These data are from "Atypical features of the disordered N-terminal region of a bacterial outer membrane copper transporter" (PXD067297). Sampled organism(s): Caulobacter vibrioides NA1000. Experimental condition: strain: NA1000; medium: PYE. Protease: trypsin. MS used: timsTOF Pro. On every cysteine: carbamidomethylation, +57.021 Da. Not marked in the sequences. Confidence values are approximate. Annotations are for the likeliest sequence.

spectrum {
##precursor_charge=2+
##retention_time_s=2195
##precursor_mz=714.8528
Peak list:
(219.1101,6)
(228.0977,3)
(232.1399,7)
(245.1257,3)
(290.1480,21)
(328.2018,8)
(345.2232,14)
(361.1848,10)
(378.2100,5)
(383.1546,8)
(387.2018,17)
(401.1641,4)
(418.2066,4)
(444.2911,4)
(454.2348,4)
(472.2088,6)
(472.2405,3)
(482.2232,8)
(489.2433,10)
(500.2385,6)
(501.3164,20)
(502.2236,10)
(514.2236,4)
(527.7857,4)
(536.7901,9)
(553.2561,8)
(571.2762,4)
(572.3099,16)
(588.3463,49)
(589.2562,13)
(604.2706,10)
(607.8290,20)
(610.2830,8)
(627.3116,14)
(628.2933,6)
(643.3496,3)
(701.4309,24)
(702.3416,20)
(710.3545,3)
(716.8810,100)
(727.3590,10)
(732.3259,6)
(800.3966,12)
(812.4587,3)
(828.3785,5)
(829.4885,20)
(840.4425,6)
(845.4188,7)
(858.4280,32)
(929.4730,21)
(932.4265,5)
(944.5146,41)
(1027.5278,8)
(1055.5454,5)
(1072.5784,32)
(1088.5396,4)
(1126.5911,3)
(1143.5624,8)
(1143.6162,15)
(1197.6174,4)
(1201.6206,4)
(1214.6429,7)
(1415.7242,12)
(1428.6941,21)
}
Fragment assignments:
  290.1480 y2
  387.2018 y3
  502.2236 y4
  589.2562 y5
  702.3416 y6
  858.4280 y8
  929.4730 y9
  1143.5624 y11
  401.1641 b4
  500.2385 b5
  571.2762 b6
  628.2933 b7
  727.3590 b8
  840.4425 b9
  383.1546 b4-H2O
  482.2232 b5-H2O
  553.2561 b6-H2O
  610.2830 b7-H2O
  472.2405 a5
  1428.6941 precursor
Potential peptides: {"EGVDVAGVLSDPDR": "secure, 99%"}
Mass error: +1.3 ppm | Explained intensity: 30% | Bond coverage: 10 of 13 | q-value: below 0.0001 | Observed mass: 1427.691 Da | Stretches of unproven order: E1-V3, D13-R14